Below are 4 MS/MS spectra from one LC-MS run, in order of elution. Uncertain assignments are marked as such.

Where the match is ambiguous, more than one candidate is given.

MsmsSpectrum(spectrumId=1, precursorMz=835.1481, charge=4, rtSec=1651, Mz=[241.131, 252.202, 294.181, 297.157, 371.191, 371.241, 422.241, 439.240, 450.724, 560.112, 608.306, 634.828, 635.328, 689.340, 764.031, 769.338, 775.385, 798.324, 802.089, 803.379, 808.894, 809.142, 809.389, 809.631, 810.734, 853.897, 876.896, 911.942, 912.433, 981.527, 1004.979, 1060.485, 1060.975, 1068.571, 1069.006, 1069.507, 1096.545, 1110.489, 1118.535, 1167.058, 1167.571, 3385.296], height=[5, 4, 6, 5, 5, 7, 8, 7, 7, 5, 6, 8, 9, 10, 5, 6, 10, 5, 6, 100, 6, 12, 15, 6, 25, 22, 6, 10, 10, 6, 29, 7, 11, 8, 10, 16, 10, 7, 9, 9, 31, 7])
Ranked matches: {"(+57.02)-RPQYSNPPVQGEVMENADNQGAGEQGRPVR": "tentative"}
Fragment matches: 294.181: PPV internal; 371.241: y3; 422.241: PPVQ internal; 439.240: b3; 450.724: b7++; 608.306: PPVQGE internal; 634.828: y12++; 635.328: y12++ isotope; 689.340: b5; 775.385: a6; 803.379: b6; 876.896: b15-NH3++; 1096.545: b9

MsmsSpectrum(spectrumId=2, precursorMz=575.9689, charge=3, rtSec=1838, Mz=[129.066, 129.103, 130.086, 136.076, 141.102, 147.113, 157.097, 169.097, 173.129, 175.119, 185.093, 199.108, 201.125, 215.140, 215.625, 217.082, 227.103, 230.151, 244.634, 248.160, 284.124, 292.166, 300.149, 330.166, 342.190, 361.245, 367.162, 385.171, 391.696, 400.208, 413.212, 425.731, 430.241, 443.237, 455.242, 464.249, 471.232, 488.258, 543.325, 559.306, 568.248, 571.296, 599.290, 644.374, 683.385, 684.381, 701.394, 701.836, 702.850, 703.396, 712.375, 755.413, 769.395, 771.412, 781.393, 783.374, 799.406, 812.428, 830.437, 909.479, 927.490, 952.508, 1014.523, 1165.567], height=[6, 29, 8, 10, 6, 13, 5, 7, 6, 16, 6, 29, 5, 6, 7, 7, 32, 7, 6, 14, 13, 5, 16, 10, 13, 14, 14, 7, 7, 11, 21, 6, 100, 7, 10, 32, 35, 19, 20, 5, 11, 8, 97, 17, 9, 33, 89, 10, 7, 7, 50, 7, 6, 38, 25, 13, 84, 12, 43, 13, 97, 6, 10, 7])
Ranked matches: {"(+57.02)-RQEQLSPEGTLPASR": "leaning"}
Fragment matches: 141.102: PA-CO internal; 157.097: SP-CO internal; 169.097: PA internal; 173.129: LS-CO internal; 175.119: y1; 185.093: SP internal; 199.108: PE-CO internal; 201.125: LS internal; 215.140: TL internal; 215.625: y4++; 227.103: PE internal; 284.124: PEG internal; 300.149: b4++; 342.190: b2; 385.171: PEGT internal; 391.696: b6-NH3++; 400.208: b6++; 413.212: y4-NH3; 430.241: y4; 443.237: a3; 455.242: y9-H2O++; 464.249: y9++; 471.232: b3; 543.325: y5; 571.296: a4; 599.290: b4; 644.374: y6; 683.385: y7-H2O; 684.381: a5; 701.394: y7; 712.375: b5; 771.412: a6; 781.393: b6-H2O; 799.406: b6; 812.428: y8-H2O; 830.437: y8; 909.479: y9-H2O; 927.490: y9; 1014.523: y10; 1165.567: b10-H2O

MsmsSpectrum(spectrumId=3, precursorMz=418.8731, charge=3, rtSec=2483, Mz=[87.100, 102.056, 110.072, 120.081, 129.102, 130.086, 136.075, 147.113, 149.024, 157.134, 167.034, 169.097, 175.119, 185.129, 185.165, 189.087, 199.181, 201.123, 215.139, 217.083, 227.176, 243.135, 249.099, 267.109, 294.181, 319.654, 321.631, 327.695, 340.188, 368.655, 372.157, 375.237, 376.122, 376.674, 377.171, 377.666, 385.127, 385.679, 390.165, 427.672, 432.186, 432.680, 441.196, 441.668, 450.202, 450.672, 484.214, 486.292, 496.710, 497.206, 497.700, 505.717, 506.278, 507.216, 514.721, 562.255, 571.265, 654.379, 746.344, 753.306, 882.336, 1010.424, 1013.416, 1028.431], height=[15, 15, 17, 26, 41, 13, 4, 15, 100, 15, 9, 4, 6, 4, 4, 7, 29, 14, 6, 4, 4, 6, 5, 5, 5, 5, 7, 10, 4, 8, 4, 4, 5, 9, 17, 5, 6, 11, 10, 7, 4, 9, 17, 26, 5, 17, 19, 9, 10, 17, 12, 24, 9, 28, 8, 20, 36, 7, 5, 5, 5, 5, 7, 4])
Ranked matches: {"IIEENFPNIK plus a calcium ion in place of two protons (+37.947 Da), site not determined": "doubtful", "IIEENFPNLK with a calcium ion in place of two protons (+37.947 Da); the site is not settled": "doubtful"}
Fragment matches, assuming the first: 102.056: imm E; 120.081: imm F; 129.102: y1-H2O; 130.086: y1-NH3; 147.113: y1; 199.181: a2; 227.176: b2; 441.196: y7-H2O++; 450.202: y7++; 505.717: y8-H2O++; 514.721: y8++; 562.255: y9-H2O++; 571.265: y9++; 1010.424: y8-H2O; 1028.431: y8

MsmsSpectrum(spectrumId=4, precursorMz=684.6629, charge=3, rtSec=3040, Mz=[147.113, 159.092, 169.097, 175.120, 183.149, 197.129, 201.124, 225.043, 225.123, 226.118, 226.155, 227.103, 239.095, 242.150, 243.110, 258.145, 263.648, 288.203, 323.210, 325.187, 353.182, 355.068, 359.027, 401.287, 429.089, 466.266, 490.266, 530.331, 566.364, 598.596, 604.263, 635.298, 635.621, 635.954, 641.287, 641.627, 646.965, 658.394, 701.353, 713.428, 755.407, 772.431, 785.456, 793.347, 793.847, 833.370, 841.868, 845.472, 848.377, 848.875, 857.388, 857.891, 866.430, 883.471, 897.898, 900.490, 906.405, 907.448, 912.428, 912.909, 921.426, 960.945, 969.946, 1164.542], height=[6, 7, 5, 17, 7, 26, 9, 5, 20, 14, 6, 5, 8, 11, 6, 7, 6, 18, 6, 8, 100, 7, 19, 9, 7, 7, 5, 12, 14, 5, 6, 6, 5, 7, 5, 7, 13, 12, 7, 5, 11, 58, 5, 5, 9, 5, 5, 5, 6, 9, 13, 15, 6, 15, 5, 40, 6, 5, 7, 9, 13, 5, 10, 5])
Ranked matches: {"LPQSQTEWAQLLESQQK and a calcium ion in place of two protons (+37.947 Da), position not fixed by the fragments": "tentative"}
Fragment matches: 147.113: y1; 159.092: imm W; 183.149: a2; 258.145: y2-NH3; 490.266: y4; 646.965: y16+++; 845.472: y7; 848.377: y14-H2O++; 848.875: y14-NH3++; 857.388: y14++; 857.891: y14++ isotope; 912.428: y15-H2O++; 912.909: y15-NH3++; 921.426: y15++; 960.945: y16-H2O++; 969.946: y16++

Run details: Species sampled: Mus musculus. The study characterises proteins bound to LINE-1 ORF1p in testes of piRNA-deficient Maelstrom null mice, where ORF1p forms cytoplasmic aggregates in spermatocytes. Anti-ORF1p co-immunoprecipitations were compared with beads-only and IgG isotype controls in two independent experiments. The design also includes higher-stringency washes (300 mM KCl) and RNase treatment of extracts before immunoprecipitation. Anti-ORF1p antibody on Dynabeads M-270 Epoxy, testis extracts; beads dissolved in SDS/DTT, in-solution trypsin digestion, desalting; nanoLC (UltiMate 3000, PicoFrit C18, 3-36% acetonitrile) on Q Exactive; Proteome Discoverer SEQUEST, PSM counts. Experimental condition: strain: C57BL/6; material: testis extract; genotype: Mael knockout; time: 3 months of age; treatment: anti-ORF1p immunoprecipitation; extract: 300 mM KCl wash; rnase treatment: none. Protease used: trypsin. Spectra from Q Exactive, fragmentation method HCD.